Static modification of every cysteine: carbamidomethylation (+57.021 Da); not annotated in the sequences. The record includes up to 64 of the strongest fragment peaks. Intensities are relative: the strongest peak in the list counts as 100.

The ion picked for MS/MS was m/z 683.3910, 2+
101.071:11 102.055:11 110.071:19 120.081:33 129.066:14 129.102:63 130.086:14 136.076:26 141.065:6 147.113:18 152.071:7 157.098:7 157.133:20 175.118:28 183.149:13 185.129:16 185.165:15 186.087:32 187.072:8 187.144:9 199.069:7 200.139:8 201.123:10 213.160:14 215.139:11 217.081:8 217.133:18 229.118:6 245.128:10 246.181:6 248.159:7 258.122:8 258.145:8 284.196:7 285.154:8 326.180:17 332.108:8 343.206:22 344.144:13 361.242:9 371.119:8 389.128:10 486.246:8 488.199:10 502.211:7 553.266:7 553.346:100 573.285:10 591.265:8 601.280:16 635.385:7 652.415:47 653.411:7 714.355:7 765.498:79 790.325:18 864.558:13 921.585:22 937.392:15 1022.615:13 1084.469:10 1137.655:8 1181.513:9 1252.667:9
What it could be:
1. IDDTGVLVPIPAR - 0.99
Explained intensity: 55%
Bonds covered: 10 of 12
From protein: Uncharacterized protein (HMP0721_0506, E6MET4)
Protein positions: 188-200
Species: Pseudoramibacter alactolyticus
Identified fragments: 129.102 GV-CO internal, 157.098 GV internal, 175.118 y1, 185.165 VL-CO internal, 199.069 DT-H2O internal, 201.123 a2, 213.160 VL internal, 217.081 DT internal, 229.118 b2, 258.145 TGV internal, 326.180 y3-NH3, 332.108 DDT internal, 343.206 y3, 344.144 b3, 389.128 DDTG internal, 502.211 b5, 553.346 y5, 573.285 a6, 601.280 b6, 635.385 y6-NH3, 652.415 y6, 714.355 b7, 765.498 y7, 864.558 y8, 921.585 y9, 1137.655 y11, 1252.667 y12

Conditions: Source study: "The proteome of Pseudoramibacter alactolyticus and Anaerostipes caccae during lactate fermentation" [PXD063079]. The study covers Anaerostipes caccae and Pseudoramibacter alactolyticus. Experimental condition: material: cells; time: mid-exponential phase. Proteolysis: trypsin. Setup: Q Exactive, HCD.